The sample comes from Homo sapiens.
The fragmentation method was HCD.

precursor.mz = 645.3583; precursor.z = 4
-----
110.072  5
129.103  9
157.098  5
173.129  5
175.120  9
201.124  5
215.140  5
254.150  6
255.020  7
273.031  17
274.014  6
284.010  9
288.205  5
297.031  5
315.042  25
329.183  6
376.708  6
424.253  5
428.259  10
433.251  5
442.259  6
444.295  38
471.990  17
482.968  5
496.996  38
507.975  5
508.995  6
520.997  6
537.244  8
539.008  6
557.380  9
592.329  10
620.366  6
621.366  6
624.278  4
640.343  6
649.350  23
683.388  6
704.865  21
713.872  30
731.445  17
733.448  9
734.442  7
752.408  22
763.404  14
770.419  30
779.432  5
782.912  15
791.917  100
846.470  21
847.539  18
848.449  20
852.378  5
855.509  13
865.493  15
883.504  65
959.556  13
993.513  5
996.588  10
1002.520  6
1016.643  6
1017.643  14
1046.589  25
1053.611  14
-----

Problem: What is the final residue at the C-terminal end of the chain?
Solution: R, arginine.

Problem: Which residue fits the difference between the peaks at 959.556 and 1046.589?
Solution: A difference of 87.033 is observed; it matches serine (S), residue mass 87.032.

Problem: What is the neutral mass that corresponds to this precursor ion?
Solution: With 1.00728 as the proton mass, (m/z − 1.00728) × 4 = 2577.404 Da.

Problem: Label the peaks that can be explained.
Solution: 110.072 imm. H | 129.103 internal GV-CO | 157.098 internal GV | 173.129 internal SL-CO | 175.120 y1 | 201.124 internal SL | 288.205 y2 | 376.708 b7-H2O^2 | 433.251 b8-H2O^2 | 442.259 b8^2 | 444.295 y4 | 557.380 y5 | 592.329 y11^2 | 640.343 y13-H2O^2 | 649.350 y13^2 | 683.388 b6 | 704.865 y14-H2O^2 | 713.872 y14^2 | 731.445 y7 | 752.408 b7-H2O | 763.404 y15^2 | 770.419 b7 | 782.912 y16-H2O^2 | 791.917 y16^2 | 846.470 y8 | 855.509 a8 | 865.493 b8-H2O | 883.504 b8 | 959.556 y9 | 996.588 b9 | 1002.520 b20-H2O^2 | 1046.589 y10 | 1053.611 b10

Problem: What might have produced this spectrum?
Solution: [+42.0106]-REGKVASLIGVEGGHSIDSSLGVLR (0.95)
Probable co-eluting peptide: ATVGILITTIASK/2 at m/z 644.40, with 329.183 b4 | 620.366 y6 | 733.448 y7 | 1016.643 y10